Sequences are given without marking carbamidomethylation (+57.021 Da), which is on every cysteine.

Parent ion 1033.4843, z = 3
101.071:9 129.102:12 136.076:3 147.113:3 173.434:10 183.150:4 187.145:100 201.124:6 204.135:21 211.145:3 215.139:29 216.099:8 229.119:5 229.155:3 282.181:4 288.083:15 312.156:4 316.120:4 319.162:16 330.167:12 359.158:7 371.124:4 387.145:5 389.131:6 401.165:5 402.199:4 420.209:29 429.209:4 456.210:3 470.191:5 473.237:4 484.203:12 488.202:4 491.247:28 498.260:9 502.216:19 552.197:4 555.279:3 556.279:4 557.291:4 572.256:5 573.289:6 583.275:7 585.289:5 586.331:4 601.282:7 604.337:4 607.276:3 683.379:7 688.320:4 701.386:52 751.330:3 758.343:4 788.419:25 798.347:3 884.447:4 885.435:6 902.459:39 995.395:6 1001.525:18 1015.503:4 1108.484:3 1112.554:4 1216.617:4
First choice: TLDGDVSGEDYKAEDISSSQVNSPLATDGK, 99%
Mods: none | Calculated monoisotopic mass: 3097.4211 Da | Mass error: +3.2 ppm | Matched intensity: 87% | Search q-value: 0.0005 | Observed mass: 3097.431 Da | Peptide ends: one end was not made by the enzyme
Explained peaks:
a2 187.145
y7 701.386
y9 902.459
b2 215.139
y4 420.209
y5 491.247
y8 788.419
y2 204.135
b5 502.216
y10 1001.525
y3 319.162
int DGD 288.083
b3 330.167
b5-H2O 484.203
y1-H2O 129.102
imm(Q) 101.071
int PLATD 498.260
int SQ 216.099
b6-H2O 583.275
y7-H2O 683.379
int GDVS 359.158
b6 601.282
int IS 201.124
y9-NH3 885.435
a6 573.289
int SGED 389.131
int LDGD 401.165
int LD 229.119
y6 604.337
int PLA 282.181
int SQVN 429.209
y4-H2O 402.199
b7 688.320
y11-NH3 1112.554
y12 1216.617
int PL-CO 183.150
y9-H2O 884.447
y5-H2O 473.237
b3-H2O 312.156
int PLATDG 555.279
imm(Y) 136.076
int PL 211.145
b15++ 798.347
y1 147.113

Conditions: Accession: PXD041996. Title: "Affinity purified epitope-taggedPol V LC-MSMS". Organism of origin: Arabidopsis thaliana. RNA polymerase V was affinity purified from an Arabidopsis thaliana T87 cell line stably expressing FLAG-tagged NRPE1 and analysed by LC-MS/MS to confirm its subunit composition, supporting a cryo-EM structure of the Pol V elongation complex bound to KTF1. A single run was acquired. Sample details: strain: T87 cell line; material: cultured cells; genotype: stably expressing 3xFLAG-10xHis-NRPE1 and GFP; extract: anti-FLAG affinity purified Pol V complex; medium: JPL3 medium. The peptides result from digestion with trypsin. These are HCD spectra acquired on Q Exactive.